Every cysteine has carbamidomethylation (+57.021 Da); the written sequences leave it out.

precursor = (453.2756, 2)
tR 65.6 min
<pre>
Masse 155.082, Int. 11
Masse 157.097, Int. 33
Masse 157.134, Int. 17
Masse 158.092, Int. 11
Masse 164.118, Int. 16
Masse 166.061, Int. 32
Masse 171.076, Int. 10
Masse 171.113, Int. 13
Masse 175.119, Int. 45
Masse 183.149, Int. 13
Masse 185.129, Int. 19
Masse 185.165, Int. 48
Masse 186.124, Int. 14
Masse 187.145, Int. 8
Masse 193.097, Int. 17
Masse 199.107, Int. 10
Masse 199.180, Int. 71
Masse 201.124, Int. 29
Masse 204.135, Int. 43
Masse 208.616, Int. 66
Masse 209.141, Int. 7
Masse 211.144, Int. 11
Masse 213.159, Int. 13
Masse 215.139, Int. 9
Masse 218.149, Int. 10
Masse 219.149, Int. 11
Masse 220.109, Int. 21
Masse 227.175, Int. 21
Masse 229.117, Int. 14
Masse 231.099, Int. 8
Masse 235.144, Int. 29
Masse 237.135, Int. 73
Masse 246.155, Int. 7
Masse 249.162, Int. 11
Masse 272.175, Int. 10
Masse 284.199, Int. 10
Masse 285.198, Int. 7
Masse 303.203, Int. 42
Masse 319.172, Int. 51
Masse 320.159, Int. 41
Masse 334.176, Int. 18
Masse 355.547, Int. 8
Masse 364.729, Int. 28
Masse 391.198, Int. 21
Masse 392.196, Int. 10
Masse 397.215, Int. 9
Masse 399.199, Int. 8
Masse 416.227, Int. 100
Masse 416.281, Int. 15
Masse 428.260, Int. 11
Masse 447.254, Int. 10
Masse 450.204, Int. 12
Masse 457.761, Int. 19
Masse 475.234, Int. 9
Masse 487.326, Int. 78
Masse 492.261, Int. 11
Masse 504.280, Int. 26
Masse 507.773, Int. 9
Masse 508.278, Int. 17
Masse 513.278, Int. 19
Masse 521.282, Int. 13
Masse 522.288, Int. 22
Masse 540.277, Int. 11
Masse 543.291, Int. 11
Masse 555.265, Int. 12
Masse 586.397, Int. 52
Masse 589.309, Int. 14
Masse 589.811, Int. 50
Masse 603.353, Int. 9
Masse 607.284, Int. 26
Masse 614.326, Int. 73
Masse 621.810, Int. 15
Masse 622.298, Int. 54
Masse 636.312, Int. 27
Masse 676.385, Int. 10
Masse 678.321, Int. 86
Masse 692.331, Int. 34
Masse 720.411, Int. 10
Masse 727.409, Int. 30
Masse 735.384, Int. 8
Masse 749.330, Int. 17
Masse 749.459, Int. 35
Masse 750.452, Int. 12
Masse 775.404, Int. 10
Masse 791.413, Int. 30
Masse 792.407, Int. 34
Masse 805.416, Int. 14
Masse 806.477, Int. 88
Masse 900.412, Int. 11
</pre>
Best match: VGYVAIVGK
Posterior probability: 99%
Modifications: none | Calculated mass: 904.5382 Da | Mass error: -1.7 ppm | Explained intensity: 21% | Bond coverage: 7 of 8 | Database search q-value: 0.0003 | From protein: GTPase Era (era, O67800) | Position in protein: 3-11 | Stretches of unproven order: G8-K9
Matched peaks: 806.48 y8, 487.33 y5, 586.40 y6, 204.14 y2, 303.20 y3, 320.16 b3, 749.46 y7, 157.10 b2, 416.28 y4, 186.12 y2-H2O, 603.35 b6

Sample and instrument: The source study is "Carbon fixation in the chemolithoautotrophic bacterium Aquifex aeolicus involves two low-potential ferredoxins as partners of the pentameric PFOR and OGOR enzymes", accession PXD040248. In terms of species, the sample is from Aquifex aeolicus. Sample details: strain: VF5; material: cells; medium: SME mineral medium with thiosulfate under H2/CO2; time: late exponential phase; extract: total protein extract (5% SDS), S-Trap digestion. Cleavage enzyme: trypsin. Data were collected with HCD fragmentation on Q Exactive.